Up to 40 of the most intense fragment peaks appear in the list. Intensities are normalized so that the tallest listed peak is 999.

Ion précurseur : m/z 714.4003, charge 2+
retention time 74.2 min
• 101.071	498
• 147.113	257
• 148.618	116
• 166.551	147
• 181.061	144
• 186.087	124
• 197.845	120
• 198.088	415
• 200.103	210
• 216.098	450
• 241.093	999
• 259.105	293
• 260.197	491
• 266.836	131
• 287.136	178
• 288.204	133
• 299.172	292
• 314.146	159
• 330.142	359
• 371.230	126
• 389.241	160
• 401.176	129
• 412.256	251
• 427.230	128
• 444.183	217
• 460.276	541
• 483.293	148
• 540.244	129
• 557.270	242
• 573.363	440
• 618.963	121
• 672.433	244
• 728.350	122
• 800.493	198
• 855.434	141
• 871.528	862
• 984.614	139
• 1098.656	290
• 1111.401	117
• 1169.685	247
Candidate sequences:
  [Carbamyl]-SQANIAQVLAELK (0.99)
Modifications: carbamylation on the N-terminus; Calculated monoisotopic mass: 1426.7780 Da; Order not shown by the fragments: S1-Q2
Peak assignments: 147.113 is y1 +K, 260.197 is y2 +L, 389.241 is y3 +E, 460.276 is y4 +A, 573.363 is y5 +L, 672.433 is y6 +V, 800.493 is y7 +Q, 871.528 is y8 +A, 984.614 is y9 +I, 1098.656 is y10 +N, 1169.685 is y11 +A, 259.105 is b2 +[Carbamyl]-SQ, 330.142 is b3 +A, 444.183 is b4 +N, 557.270 is b5 +I, 855.434 is b8 +AQV, 371.230 is y3-H2O, 241.093 is b2-H2O, 540.244 is b5-NH3, 186.087 is AN internal, 200.103 is QA internal, 299.172 is ANI internal, 314.146 is QAN internal, 412.256 is IAQV internal, 427.230 is QANI internal, 101.071 is immonium Q

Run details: Source organism: Homo sapiens. Sample details: clinical group: histologically normal; time: adult; material: kidney; extract: basic reversed-phase peptide fractionation; method: basic reversed-phase fractionation, LTQ Orbitrap Velos; fraction: 15. How were the ions fragmented? By HCD.